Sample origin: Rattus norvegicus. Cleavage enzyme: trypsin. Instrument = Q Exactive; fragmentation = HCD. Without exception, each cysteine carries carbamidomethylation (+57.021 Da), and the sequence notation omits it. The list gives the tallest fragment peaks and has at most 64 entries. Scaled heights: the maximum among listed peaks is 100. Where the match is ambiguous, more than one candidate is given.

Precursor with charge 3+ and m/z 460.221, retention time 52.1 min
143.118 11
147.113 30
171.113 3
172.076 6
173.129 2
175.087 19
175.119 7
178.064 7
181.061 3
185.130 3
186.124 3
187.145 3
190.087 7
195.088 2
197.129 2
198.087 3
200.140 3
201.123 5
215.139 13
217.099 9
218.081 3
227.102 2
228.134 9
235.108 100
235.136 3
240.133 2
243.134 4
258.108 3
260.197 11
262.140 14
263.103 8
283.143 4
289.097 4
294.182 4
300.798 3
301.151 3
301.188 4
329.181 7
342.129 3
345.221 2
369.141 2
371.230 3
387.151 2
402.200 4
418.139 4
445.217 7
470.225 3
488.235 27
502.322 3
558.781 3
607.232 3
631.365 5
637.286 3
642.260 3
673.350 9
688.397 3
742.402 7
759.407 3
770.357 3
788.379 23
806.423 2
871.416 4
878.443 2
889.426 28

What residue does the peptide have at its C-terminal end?
The residue is lysine (K).

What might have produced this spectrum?
DFGGITN[Deamidated]GKPEDK (99%)

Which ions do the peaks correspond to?
143.12 int. GI-CO; 147.11 y1; 171.11 int. GI; 186.12 int. GK; 187.15 int. IT-CO; 197.13 int. IT-H2O; 215.14 int. IT; 227.10 int. PE; 228.13 int. GGI; 235.11 a2; 262.14 y2; 263.10 b2; 301.15 int. N[Deamidated]GK; 329.18 int. GGIT; 342.13 int. PED; 402.20 int. TN[Deamidated]GK; 445.22 y8^2; 470.23 y4-H2O; 488.24 y4; 558.78 y11^2; 673.35 y6; 788.38 y7; 871.42 y8-H2O; 889.43 y8

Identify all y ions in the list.
y1, y2, y4, y6, y7, y8 and y11.

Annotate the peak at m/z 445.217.
m/z 445.217 is identified as y8^2, representing the last 8 residues (TNGKPEDK), charge 2+.

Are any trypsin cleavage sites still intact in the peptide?
There are none.